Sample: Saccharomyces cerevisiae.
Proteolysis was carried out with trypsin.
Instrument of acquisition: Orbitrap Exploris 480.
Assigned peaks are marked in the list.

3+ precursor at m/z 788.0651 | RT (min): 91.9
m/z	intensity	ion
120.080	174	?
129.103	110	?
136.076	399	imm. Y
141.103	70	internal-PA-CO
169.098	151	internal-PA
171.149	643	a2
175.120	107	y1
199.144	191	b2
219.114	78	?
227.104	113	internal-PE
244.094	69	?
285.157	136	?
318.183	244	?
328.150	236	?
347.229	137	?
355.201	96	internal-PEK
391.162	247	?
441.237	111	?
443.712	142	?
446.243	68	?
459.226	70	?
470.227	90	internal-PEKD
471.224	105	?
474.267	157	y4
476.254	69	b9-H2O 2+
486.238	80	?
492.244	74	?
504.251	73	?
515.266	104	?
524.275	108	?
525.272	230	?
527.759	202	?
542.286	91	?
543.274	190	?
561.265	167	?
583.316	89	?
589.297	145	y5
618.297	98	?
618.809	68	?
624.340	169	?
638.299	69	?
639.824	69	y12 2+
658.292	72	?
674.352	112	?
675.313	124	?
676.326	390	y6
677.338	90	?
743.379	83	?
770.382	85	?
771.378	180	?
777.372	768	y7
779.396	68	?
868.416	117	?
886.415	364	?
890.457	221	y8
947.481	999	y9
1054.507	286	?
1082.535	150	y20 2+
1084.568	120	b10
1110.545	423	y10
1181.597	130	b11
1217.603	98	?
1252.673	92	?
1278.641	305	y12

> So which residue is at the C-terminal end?
The residue is arginine (R).

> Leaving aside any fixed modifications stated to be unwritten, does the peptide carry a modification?
Nope.

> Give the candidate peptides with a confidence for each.
#1 VVPEKDLSTDPAYGLTSDEVAR (confidence 99%)

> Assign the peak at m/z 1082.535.
m/z 1082.535 is due to y20 2+, that is, the last 20 residues (PEKDLSTDPAYGLTSDEVAR), charge 2+.

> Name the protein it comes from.
Plasma membrane ATPase 2 (PMA2, P19657), residues 103 to 124.

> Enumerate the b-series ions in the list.
b2, b10 and b11.